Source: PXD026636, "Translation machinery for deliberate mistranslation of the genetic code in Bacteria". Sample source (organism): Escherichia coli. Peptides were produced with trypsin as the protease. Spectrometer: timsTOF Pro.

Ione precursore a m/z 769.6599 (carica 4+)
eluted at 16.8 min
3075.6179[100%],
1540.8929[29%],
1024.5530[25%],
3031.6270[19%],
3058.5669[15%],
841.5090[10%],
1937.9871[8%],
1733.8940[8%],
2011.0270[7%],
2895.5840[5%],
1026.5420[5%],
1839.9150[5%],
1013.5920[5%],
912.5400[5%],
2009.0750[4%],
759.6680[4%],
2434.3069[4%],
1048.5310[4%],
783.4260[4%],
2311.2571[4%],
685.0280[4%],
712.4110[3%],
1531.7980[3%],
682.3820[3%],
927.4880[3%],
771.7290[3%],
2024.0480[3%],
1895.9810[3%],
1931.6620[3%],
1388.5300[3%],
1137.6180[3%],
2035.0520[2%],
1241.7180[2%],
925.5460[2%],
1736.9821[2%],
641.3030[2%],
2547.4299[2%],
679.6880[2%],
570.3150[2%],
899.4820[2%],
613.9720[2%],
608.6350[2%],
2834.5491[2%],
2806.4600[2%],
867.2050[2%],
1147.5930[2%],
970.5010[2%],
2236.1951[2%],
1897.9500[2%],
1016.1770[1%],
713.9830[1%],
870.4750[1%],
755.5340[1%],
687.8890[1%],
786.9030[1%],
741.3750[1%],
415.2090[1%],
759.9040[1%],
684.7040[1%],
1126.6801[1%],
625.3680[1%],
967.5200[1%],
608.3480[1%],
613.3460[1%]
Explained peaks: 608.3480 (y5-NH3), 613.9720 (b16+++), 625.3680 (y5), 641.3030 (b5), 684.7040 (b18+++), 712.4110 (y6), 870.4750 (y8), 925.5460 (y17++), 927.4880 (y9), 1024.5530 (y10), 1026.5420 (b18++), 1137.6180 (y11), 1736.9821 (y16), 1839.9150 (b16), 2035.0520 (b18-NH3), 2236.1951 (y21), 2806.4600 (y26-H2O), 2895.5840 (y27), 3075.6179 (precursor)
Matches:
* (+43.01)-HAEFLAQDDGVIHLLHVLPGSASLSLHR: 35%
* something unlisted: 65%